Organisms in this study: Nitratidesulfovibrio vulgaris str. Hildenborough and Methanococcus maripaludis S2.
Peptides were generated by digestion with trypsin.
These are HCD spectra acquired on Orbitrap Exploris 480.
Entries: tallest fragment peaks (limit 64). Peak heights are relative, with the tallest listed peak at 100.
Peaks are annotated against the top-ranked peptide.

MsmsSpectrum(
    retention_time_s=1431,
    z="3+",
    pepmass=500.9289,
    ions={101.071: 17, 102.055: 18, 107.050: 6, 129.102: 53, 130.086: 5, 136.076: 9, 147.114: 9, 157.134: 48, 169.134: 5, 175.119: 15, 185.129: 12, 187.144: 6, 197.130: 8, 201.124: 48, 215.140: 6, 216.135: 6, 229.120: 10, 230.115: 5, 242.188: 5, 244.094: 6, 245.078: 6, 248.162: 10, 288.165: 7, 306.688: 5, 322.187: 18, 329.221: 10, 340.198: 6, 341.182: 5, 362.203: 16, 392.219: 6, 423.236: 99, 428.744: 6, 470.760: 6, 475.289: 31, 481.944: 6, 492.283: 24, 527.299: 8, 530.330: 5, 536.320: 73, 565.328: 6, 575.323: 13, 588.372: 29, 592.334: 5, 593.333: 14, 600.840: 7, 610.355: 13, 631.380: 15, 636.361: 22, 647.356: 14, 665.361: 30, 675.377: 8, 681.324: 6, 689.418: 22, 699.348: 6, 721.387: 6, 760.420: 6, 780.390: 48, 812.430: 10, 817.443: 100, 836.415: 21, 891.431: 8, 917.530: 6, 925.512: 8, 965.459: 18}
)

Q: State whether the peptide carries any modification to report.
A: No reportable modification.

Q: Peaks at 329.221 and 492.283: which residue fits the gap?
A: Peak-to-peak difference 163.062; matches tyrosine (Y), residue mass 163.063.

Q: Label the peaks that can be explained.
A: Q immonium 101.071 | E immonium 102.055 | Y immonium 136.076 | y1 175.119 | b2 242.188 | b5-H2O^2 288.165 | y2 322.187 | b3 329.221 | y3 423.236 | b4 492.283 | y4 536.320 | b5-H2O 575.323 | b5 593.333 | y5-H2O 647.356 | y5 665.361 | b6 721.387 | y6 780.390 | b7 836.415 | y7-NH3 891.431 | b8 965.459

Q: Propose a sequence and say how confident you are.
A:
* KLSYTQDEITFR (prob. 99%)

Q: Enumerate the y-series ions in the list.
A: y1, y2, y3, y4, y5 and y6.

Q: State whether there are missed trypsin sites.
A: Total missed: 1 (after K1).